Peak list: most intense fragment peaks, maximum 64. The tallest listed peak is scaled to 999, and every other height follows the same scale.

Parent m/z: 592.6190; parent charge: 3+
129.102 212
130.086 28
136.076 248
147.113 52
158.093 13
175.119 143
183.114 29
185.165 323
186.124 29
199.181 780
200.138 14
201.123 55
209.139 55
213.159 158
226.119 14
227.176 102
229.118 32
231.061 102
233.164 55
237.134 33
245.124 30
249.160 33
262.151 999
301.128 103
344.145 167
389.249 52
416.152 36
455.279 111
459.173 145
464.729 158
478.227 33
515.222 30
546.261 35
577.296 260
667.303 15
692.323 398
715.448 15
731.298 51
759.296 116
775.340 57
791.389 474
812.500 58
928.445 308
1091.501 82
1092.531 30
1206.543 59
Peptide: LIDDLDYHVDVTDSR, probability 99%
Modified residues: none | Calculated mass: 1774.8374 Da | Precursor mass error: -1.2 ppm | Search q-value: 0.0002 | Neutral mass: 1774.835 Da
Peaks accounted for: 175.119 y1; 262.151 y2; 478.227 y4; 577.296 y5; 692.323 y6; 791.389 y7; 928.445 y8; 464.729 y8 2+; 546.261 y9 2+; 1206.543 y10; 775.340 y13 2+; 227.176 b2; 158.093 y1-NH3; 245.124 y2-NH3; 199.181 a2; 183.114 internal-VT-H2O; 201.123 internal-VT; 209.139 internal-HV-CO; 229.118 internal-ID; 231.061 internal-DD; 237.134 internal-HV; 301.128 internal-YH; 344.145 internal-IDD; 459.173 internal-DDLD; 515.222 internal-DYHV; 136.076 imm(Y)

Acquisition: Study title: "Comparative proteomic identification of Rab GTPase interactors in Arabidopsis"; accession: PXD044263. Material from Arabidopsis thaliana was analysed. The sample: strain: Col-0; material: roots; treatment: naphthyl acetic acid; dose: 5 µM; time: 3 days after treatment (17 days growth); medium: 0.3x Murashige and Skoog, 1% sucrose, liquid; extract: anti-GFP co-immunoprecipitation of crosslinked microsomes. Digested with trypsin. MS instrument: Q Exactive.